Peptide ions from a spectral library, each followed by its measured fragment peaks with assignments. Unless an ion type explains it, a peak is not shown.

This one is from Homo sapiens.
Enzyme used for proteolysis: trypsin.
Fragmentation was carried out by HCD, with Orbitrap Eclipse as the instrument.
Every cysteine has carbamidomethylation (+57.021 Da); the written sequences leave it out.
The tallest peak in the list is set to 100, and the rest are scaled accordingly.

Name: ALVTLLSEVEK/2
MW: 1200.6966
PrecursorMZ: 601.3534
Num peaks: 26
129.102 18 y1-H2O
130.086 11 y1-NH3
147.113 12 y1
157.133 94 a2
173.129 12 int VT-CO
183.113 9 int VT-H2O
185.128 90 b2
187.144 10 int TL-CO
197.127 6 int TL-H2O
201.123 30 int VT
215.139 12 int TL
258.143 9 y2-H2O
276.156 12 y2
284.195 14 b3
296.195 13 int LVT-H2O
314.207 7 int LVT
316.148 9 int SEV
367.234 11 b4-H2O
375.222 16 y3
385.243 9 b4
504.266 12 y4
591.297 51 y5
704.384 68 y6
817.462 53 y7
918.512 100 y8
1017.577 50 y9
Match probability: 99%

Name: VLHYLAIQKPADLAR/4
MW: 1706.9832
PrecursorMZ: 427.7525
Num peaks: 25
136.076 16 immonium Y
175.119 12 y1
242.152 5 int IQ
246.155 9 y2
251.152 10 int LH
277.154 6 int YL
301.129 6 int HY
321.681 11 y6++
350.218 19 b3
359.240 18 y3
377.215 6 y7-NH3++
414.214 13 int LHY
440.752 6 y8-H2O++
441.249 8 y8-NH3++
474.268 10 y4
513.286 11 b4
541.817 6 y10++
545.301 9 y5
625.332 7 y6-NH3
626.361 9 b5
642.355 100 y6
679.895 5 y12++
697.403 12 b6
770.450 19 y7
898.509 5 y8
Match probability: 99%